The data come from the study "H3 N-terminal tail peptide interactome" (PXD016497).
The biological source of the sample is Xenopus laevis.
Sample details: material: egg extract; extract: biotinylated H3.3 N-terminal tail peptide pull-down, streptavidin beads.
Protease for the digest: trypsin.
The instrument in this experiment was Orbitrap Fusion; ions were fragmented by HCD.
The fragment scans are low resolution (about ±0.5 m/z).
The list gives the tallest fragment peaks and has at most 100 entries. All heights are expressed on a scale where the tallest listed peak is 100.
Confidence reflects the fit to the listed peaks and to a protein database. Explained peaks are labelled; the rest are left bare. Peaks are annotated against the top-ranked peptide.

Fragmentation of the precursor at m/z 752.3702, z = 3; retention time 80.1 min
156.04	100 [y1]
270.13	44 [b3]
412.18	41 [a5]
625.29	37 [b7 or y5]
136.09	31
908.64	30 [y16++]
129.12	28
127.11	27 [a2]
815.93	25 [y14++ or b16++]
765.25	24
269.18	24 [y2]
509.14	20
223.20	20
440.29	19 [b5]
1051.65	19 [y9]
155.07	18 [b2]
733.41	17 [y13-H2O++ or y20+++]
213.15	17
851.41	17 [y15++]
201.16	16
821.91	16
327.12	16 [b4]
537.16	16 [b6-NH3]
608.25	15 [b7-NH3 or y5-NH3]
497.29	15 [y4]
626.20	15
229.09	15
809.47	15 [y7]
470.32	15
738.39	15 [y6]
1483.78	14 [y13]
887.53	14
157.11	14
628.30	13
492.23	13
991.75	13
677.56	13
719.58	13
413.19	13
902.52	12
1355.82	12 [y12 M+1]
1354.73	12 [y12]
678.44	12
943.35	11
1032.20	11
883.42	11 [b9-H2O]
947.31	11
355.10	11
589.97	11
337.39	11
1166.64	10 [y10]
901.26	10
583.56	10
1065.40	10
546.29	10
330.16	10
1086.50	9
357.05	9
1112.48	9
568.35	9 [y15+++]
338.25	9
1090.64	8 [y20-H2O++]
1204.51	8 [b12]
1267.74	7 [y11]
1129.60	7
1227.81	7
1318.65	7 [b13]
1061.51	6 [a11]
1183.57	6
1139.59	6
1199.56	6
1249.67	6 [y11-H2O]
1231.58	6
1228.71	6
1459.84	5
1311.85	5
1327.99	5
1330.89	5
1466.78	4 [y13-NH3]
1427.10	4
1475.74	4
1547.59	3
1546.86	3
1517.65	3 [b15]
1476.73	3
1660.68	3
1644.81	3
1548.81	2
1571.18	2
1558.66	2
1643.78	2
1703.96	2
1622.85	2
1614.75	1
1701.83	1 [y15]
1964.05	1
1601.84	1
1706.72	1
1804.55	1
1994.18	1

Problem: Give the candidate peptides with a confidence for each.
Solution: GPDGLNAFESTDNQAIKDLLH - 99%

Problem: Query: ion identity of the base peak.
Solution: Ion: y1. m/z: 156.04. Corresponds to the last residue (H), charge 1+.

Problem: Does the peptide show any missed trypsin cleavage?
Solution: 1 found, after K17.